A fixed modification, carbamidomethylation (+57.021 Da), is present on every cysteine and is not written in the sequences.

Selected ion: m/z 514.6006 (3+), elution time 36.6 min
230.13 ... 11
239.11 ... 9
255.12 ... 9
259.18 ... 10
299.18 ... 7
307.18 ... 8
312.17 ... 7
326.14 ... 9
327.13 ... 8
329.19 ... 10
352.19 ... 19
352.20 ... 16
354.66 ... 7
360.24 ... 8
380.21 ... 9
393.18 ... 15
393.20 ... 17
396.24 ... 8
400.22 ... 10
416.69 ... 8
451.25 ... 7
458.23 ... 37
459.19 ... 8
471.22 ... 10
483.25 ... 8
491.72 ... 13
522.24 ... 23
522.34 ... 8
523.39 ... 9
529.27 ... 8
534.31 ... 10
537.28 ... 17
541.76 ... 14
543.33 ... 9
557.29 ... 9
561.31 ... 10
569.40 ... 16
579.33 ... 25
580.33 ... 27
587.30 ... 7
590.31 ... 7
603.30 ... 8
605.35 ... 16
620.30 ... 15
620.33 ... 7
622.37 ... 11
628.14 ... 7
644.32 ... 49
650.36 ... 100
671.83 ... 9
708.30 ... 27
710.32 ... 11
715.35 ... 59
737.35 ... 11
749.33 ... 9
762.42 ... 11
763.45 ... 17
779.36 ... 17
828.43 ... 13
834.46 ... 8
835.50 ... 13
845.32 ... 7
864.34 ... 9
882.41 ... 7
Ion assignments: 329.19 y3-CH4SO+; 352.20 b3+; 354.66 y5++; 393.20 y3+; 522.24 y4+; 561.31 b5-H2O+; 579.33 b5+; 587.30 y10-NH3++; 622.37 a6+; 644.32 y5-CH4SO+; 650.36 b6+; 708.30 y5+; 715.35 y6-CH4SO+; 763.45 b7+; 779.36 y6+; 828.43 y7-CH4SO+
Sequence: THLLNALAWEAM(+15.99)R
Confidence in the match: very strong
Could also be: none in contention
Modified residues: oxidation on M12
Mass error: -1.3 ppm
Explained intensity: 44%
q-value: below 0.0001
Protein: Chromosomal replication initiator protein DnaA (dnaA, B8GWW5)
Taxon: Caulobacter vibrioides
Measured neutral mass: 1540.780 Da

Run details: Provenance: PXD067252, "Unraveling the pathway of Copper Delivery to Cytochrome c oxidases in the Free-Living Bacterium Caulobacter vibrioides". Origin (species): Caulobacter vibrioides NA1000. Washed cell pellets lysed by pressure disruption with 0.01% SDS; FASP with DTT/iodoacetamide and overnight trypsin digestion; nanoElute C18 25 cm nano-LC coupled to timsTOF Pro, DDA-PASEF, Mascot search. Sample details: strain: NA1000; material: whole cells. For digestion, trypsin was used. Spectrometer: timsTOF Pro.